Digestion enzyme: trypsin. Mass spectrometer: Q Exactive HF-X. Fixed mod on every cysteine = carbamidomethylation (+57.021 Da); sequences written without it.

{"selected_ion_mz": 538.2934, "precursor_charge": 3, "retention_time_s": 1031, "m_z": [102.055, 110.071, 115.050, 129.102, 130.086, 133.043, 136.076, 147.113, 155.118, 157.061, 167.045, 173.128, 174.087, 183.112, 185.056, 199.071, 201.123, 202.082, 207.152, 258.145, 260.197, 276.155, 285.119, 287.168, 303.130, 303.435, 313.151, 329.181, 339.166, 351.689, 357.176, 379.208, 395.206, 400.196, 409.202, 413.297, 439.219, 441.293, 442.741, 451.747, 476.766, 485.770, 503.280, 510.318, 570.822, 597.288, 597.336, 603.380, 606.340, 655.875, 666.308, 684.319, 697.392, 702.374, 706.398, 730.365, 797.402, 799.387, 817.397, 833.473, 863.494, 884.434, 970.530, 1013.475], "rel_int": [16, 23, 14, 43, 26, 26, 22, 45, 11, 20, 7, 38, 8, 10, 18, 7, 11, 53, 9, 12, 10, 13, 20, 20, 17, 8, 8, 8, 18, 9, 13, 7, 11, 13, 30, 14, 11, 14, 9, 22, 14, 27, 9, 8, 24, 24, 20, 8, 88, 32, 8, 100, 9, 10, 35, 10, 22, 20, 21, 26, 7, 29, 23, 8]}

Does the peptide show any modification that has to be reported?
The answer is no.

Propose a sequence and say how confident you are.
#1 SNTVAGIHTEKNTLK, probability 0.99

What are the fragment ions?
102.055 (imm. E), 110.071 (imm. H), 129.102 (y1-H2O), 130.086 (y1-NH3), 147.113 (y1), 173.128 (int. TV-CO), 174.087 (a2), 183.112 (int. TV-H2O), 185.056 (b2-NH3), 201.123 (int. TV), 202.082 (b2), 258.145 (int. EK), 260.197 (y2), 285.119 (b3-H2O), 303.130 (b3), 329.181 (int. NTL), 379.208 (int. AGIH), 476.766 (y8-H2O++), 485.770 (y8++), 570.822 (y10++), 597.336 (y11-H2O++), 603.380 (y5), 606.340 (y11++), 655.875 (y12++), 697.392 (y13-H2O++), 706.398 (y13++), 833.473 (y7), 970.530 (y8)

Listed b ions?
b2 and b3.

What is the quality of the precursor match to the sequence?
Calculated m/z 538.2933 implies an error of +0.2 ppm.